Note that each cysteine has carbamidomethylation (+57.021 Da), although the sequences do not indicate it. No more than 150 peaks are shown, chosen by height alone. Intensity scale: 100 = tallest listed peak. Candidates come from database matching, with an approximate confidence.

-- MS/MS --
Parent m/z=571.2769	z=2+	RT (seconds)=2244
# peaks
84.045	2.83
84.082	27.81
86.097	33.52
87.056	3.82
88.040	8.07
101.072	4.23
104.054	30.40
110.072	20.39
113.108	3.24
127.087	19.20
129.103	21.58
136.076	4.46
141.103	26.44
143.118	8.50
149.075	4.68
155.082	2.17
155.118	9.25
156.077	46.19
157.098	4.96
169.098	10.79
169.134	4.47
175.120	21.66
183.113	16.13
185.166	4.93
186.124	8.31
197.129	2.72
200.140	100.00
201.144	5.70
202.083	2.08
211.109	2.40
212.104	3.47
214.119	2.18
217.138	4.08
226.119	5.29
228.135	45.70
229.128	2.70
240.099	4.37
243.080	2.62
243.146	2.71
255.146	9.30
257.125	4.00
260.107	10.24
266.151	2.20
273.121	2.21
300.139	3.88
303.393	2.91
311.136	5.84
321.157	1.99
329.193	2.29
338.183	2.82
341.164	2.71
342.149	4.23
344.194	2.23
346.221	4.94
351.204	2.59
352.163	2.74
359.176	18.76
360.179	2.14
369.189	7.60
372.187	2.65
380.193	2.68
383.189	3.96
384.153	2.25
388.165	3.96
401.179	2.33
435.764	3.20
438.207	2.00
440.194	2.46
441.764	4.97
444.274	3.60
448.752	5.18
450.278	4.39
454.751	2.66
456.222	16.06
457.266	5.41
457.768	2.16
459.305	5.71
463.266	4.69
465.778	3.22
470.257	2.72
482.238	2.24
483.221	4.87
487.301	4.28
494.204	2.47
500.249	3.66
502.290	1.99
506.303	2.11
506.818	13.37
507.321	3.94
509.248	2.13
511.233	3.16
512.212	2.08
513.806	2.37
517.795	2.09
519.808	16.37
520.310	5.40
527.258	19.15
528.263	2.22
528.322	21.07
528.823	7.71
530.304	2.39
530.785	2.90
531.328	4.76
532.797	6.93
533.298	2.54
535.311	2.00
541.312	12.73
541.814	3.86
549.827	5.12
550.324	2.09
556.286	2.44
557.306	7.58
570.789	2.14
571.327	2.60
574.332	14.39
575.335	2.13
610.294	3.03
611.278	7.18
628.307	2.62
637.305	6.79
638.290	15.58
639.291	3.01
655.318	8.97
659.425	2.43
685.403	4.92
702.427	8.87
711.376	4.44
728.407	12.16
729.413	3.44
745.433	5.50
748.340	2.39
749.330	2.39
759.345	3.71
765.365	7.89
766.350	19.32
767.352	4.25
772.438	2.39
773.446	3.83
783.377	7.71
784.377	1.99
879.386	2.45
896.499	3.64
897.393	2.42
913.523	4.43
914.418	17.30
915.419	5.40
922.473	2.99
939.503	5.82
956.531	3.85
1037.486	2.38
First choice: NLMQQASNVH (99%)
Formula: C46H76N16O16S
Precursor mass error: +4.1 ppm
Intensity explained: 47%
Bond coverage: 8 of 9
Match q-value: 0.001
Measured neutral mass: 1140.539 Da
Peptide ends: one end was not made by the enzyme
Residues whose order the peaks leave open: N1-L2
What each peak is: y1 156.077, y2 255.146, y3 369.189, y4 456.222, y5 527.258, y6 655.318, y7 783.377, y8 914.418, b2 228.135, b3 359.176, y3-NH3 352.163, y4-H2O 438.207, y5-H2O 509.248, y6-H2O 637.305, y6-NH3 638.290, y7-H2O 765.365, y7-NH3 766.350, y7-H2O++ 383.189, y8-NH3 897.393, b2-NH3 211.109, b3-H2O 341.164, b3-NH3 342.149, a1 87.056, a2 200.140, internal NV-CO 186.124, internal SN 202.083, internal NV 214.119, internal QQ 257.125, internal MQ 260.107, internal ASN 273.121, internal ASNV 372.187, internal MQQ 388.165, internal QASN 401.179, Q-NH3 immonium 84.045, L/I immonium 86.097, Q immonium 101.072, M immonium 104.054, H immonium 110.072, a2 13C 201.144, b3 13C 360.179, y5 13C 528.263, y6-NH3 13C 639.291, y7-NH3 13C 767.352, y7 13C 784.377, y8 13C 915.419

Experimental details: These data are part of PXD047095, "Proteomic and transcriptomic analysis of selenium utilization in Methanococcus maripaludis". This sample is of Methanococcus maripaludis origin. The sample: strain: JJ (DSM 2067); genome: CP026606; material: cells; medium: McSe medium. Protein cleavage by trypsin. The instrument in this experiment was Q Exactive; ions were fragmented by HCD.